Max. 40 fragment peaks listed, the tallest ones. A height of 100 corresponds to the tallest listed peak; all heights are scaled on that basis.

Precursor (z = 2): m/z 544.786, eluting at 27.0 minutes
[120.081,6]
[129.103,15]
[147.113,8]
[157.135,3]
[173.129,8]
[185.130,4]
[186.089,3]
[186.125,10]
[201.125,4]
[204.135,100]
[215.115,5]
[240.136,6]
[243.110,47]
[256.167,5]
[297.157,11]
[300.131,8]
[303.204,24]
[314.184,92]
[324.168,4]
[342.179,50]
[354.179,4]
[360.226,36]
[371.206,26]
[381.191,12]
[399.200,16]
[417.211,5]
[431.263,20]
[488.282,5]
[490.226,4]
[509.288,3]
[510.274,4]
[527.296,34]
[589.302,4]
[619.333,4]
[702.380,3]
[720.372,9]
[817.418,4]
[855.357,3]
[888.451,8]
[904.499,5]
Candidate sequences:
  SLADLVAEDR, very likely
Modifications: none | Formula: C45H77N13O18 | Calculated monoisotopic mass: 1087.5510 Da | Intensity explained: 6% | From protein: Rrf2 family transcriptional regulator (C3Y92_00770, A0A4P6HL96) | Protein positions: 128-137 | Measured neutral mass: 1087.557 Da | Order not fixed by the main ion series: S1-L2, A7-R10
Peaks accounted for: 490.226 is y4; 589.302 is y5; 702.380 is y6; 817.418 is y7; 888.451 is y8; 201.125 is b2; 173.129 is a2

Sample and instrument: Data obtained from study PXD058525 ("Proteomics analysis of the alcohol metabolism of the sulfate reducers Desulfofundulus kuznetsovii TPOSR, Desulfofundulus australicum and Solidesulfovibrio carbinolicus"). Recorded for this sample: material: cells; genotype: wild type; treatment: electron donor: ethanol; dose: 20 mM; medium: sulfate basal medium with cobalt and vitamin B12; time: mid-exponential phase. Protein digestion was performed with trypsin. Spectra were recorded on Orbitrap Exploris 480 using HCD fragmentation.